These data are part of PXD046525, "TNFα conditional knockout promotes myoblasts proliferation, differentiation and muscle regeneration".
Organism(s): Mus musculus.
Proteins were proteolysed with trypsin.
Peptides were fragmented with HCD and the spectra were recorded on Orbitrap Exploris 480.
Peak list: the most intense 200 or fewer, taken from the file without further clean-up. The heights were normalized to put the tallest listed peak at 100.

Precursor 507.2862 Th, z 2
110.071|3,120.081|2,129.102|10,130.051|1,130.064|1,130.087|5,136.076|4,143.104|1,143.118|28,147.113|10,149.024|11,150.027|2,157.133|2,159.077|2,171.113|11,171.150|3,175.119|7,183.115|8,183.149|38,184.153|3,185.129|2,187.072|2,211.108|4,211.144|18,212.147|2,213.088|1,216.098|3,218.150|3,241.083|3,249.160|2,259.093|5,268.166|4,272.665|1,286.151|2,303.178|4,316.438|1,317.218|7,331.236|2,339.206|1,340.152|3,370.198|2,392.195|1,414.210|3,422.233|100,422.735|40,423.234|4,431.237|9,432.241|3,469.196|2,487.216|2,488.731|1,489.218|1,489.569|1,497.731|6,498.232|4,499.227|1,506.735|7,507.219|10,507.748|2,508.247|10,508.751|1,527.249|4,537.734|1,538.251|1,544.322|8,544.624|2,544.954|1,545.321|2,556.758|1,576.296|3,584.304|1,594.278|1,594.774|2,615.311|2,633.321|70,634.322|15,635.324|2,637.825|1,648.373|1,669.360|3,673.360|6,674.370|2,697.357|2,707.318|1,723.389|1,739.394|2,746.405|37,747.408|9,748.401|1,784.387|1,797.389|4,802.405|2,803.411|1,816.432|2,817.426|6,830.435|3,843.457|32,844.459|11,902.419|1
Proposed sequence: AVPLGGSDGLK, 99%
Precursor error: +2.5 ppm
Intensity explained: 69%
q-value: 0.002
Observed mass: 1012.558 Da
Ion assignments: 147.113 (y1 +K), 317.218 (y3 +GL), 576.296 (y6 +GSD), 633.321 (y7 +G), 746.405 (y8 +L), 843.457 (y9 +P), 422.233 (y9 2+), 171.113 (b2 +AV), 268.166 (b3 +P), 697.357 (b8), 129.102 (y1-H2O), 130.087 (y1-NH3), 615.311 (y7-H2O), 143.118 (a2), 669.360 (a8), 183.149 (int. PL-CO), 211.144 (int. PL), 527.249 (int. PLGGSD), 184.153 (int. PL-CO M+1), 212.147 (int. PL M+1), 422.735 (y9 2+ M+1), 423.234 (y9 2+ M+2), 634.322 (y7 M+1), 635.324 (y7 M+2), 747.408 (y8 M+1), 844.459 (y9 M+1)